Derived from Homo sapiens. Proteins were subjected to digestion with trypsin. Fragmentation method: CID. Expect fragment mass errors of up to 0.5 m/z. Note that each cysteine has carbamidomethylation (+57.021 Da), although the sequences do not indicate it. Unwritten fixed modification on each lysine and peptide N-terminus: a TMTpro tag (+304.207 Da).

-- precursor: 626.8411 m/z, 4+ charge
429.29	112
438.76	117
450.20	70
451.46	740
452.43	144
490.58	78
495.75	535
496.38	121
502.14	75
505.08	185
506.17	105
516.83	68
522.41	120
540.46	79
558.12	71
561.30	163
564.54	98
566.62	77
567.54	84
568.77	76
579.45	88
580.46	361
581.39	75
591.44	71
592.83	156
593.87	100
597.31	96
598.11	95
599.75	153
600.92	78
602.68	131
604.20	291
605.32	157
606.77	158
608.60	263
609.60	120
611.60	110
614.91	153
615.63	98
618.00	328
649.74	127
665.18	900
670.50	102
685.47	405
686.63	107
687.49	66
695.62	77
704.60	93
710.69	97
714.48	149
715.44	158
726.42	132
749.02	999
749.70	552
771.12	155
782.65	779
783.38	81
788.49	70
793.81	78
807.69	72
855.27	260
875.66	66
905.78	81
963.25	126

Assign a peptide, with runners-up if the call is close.
GLMELHMVLPAPDTDEK
Confidence in the match: 0.98
Alternatives: none found

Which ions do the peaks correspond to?
y1 (451.46); y1+i (452.43); y6^2 (505.08); y7^2 (540.46); y2 (580.46); y2+i (581.39); b8^2 (608.60); b9^2 (665.18); b11^2 (749.02); b13^2 (855.27); b14^2 (905.78); b15^2 (963.25)